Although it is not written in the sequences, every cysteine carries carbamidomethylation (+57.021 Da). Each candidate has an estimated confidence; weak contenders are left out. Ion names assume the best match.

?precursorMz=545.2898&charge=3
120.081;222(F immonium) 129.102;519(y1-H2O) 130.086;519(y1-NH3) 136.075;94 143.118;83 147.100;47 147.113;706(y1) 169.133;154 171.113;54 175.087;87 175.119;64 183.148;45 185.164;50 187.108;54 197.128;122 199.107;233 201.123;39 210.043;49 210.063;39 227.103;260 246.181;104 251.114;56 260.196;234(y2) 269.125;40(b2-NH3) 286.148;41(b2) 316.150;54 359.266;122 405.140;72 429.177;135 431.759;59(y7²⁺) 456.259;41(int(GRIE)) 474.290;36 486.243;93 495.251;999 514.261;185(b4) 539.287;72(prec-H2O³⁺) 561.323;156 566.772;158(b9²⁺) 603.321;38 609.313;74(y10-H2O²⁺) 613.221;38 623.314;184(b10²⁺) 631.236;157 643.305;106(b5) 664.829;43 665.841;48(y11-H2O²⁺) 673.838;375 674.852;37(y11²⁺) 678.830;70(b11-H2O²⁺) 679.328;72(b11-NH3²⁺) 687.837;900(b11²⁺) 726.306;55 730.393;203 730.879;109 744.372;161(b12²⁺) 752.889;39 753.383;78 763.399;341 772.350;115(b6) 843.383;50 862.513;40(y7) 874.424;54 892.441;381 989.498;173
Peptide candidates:
1. ERIDEEFGRIELK: very high, 99%
Formula: C71H116N20O24; Monoisotopic mass: 1632.8471 Da; Share of listed intensity explained: 46%; Taxon: Caenorhabditis elegans; Residues the ladder does not order: E1-R2, I3-D4, F7-R9

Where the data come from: The study's record names Caenorhabditis elegans and Homo sapiens. The protein sample was treated with trypsin for digestion. Run on Q Exactive HF, fragmented with HCD.